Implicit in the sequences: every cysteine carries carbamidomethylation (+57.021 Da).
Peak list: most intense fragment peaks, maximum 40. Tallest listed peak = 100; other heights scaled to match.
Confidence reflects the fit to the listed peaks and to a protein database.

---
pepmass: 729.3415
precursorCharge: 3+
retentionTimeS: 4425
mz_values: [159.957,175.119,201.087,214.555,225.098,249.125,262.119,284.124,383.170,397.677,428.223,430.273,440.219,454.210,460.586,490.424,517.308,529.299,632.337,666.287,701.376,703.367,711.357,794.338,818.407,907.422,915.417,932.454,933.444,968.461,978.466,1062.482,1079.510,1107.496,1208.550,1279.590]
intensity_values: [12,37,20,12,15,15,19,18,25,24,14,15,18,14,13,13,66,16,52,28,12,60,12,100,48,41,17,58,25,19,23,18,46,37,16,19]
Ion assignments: 175.119 y1, 201.087 int(AE), 262.119 int(FN), 284.124 int(PAD), 383.170 b4, 397.677 b8++, 430.273 y4, 454.210 b9++, 517.308 y5, 632.337 y6, 666.287 b7, 703.367 y7, 794.338 b8, 818.407 y8, 907.422 b9, 915.417 y9-NH3, 932.454 y9, 978.466 b10, 1062.482 y10-NH3, 1079.510 y10, 1107.496 b11, 1208.550 y11, 1279.590 y12
Hits: {"SSAHPADQLAEFNDADSALAR": 0.99}
PTMs: none
Monoisotopic mass: 2185.0036 Da
Mass error: -0.4 ppm
Explained intensity: 80%
Bond coverage: 13 of 20
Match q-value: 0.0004
Protein: AMP nucleosidase (amn, Q1LAT2)
Location: 11-31
Species: Cupriavidus metallidurans
Observed mass: 2185.003 Da
Termini: one end was not made by the enzyme
Order not shown by the fragments: S1-H4, P5-D7, A18-A20

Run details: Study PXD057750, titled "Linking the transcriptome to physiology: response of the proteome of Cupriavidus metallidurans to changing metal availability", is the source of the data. Taxonomy: Cupriavidus metallidurans CH34. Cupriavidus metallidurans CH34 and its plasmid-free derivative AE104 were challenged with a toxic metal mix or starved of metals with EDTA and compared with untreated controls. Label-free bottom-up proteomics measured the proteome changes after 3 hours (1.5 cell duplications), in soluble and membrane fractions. Sample conditions: medium: Tris-buffered mineral salt medium with sodium gluconate. The peptides result from digestion with trypsin. Mass spectrometer: Orbitrap Exploris 480. Fragmentation method: HCD.